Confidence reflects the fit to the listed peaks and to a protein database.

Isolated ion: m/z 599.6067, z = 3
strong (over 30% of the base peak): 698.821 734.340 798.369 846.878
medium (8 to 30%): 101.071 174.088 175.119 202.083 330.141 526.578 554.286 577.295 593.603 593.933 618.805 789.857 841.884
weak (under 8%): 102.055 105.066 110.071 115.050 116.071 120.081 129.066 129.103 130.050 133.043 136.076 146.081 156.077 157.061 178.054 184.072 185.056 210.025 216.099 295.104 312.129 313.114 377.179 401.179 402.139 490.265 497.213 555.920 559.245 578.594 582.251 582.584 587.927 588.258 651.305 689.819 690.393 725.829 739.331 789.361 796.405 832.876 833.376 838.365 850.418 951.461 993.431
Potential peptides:
1. NSQAC[+57.0215]ERTC[+57.0215]LSLSDR (0.99)
Modified residues: carbamidomethylation on C5 and carbamidomethylation on C9
Elemental formula: C68H117N25O28S2
Precursor mass error: +2.3 ppm
Intensity explained: 71%
Bond coverage: 12 of 14
Protein: Mucin-6 (MUC6, Q6W4X9)
Residues: 673-687
Fragment matches: 175.119 y1, 377.179 y3, 490.265 y4, 577.295 y5, 850.418 y7, 951.461 y8, 554.286 y9^2+, 618.805 y10^2+, 698.821 y11^2+, 734.340 y12^2+, 798.369 y13^2+, 841.884 y14^2+, 202.083 b2, 330.141 b3, 401.179 b4, 689.819 y11-H2O^2+, 725.829 y12-NH3^2+, 789.361 y13-H2O^2+, 789.857 y13-NH3^2+, 832.876 y14-H2O^2+, 184.072 b2-H2O, 185.056 b2-NH3, 312.129 b3-H2O, 313.114 b3-NH3, 174.088 a2, 593.603 precursor-H2O^3+, 593.933 precursor-NH3^3+, 216.099 internal SQ, 101.071 imm. Q, 102.055 imm. E, 133.043 imm. C(cam), 833.376 y14-H2O^2+ 13C

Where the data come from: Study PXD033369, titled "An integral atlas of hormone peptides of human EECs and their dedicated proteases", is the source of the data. Sample organism: Homo sapiens. Recorded for this sample: genotype: wild type. There was no protease digestion in this experiment. The mass spectrometer used for acquisition was Orbitrap Exploris 480.